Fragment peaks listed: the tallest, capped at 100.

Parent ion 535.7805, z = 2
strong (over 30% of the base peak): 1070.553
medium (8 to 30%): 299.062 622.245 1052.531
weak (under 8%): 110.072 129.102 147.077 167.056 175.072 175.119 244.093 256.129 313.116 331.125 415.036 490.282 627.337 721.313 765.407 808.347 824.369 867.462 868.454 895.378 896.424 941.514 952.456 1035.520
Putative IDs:
1. EASRHAIMR (fairly confident)
Modifications: none; Chemical formula: C43H75N17O13S; Monoisotopic mass: 1069.5451 Da; Bonds covered: 5 of 8; Taxon: Homo sapiens; Stretches of unproven order: A2-R4, A6-I7
Fragment assignments:
mz,ion
110.072,H immonium
175.119,y1
490.282,y4
627.337,y5
765.407,b7
868.454,a8
896.424,b8
941.514,y8
1070.553,p

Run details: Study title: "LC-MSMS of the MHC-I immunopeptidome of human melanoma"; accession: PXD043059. Organism of origin: Homo sapiens. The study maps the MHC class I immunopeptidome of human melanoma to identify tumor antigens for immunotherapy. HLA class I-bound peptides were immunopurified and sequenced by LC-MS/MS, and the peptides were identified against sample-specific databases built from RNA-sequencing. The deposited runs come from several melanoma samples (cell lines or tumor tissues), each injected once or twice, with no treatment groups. The sample: extract: MHC class I immunoprecipitated peptides. Enzyme: none (no digestion step). MS/MS acquired on orbitrap.